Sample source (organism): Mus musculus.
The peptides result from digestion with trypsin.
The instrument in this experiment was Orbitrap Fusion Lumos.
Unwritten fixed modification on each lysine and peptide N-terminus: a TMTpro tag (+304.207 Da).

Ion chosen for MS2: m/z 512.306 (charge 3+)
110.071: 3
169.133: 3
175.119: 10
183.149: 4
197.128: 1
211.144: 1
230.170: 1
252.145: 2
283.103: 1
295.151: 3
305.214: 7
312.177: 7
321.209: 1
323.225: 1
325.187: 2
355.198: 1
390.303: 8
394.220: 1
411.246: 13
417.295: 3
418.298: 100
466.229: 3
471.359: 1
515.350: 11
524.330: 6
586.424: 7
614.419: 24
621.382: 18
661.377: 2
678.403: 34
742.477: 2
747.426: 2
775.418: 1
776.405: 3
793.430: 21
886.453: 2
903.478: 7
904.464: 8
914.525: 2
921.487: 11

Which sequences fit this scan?
1. LPVQN[+0.9840]GPIVHR: secure

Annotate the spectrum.
110.071 H immonium, 169.133 internal PV-CO, 175.119 y1, 183.149 internal PI-CO, 197.128 internal PV, 211.144 internal PI, 295.151 y2-NH3, 305.214 whole tag, 312.177 y2, 325.187 internal PVQ, 390.303 a1, 394.220 y3-NH3, 411.246 y3, 418.298 b1, 515.350 b2, 524.330 y4, 586.424 a3, 614.419 b3, 621.382 y5, 661.377 y6-NH3, 678.403 y6, 742.477 b4, 776.405 y7-NH3, 793.430 y7, 904.464 y8-NH3, 914.525 b6, 921.487 y8

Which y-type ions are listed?
y1, y2, y3, y4, y5, y6, y7 and y8.

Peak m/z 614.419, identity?
m/z 614.419: b3, the first 3 residues (LPV), charge 1+.

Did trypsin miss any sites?
Zero missed sites.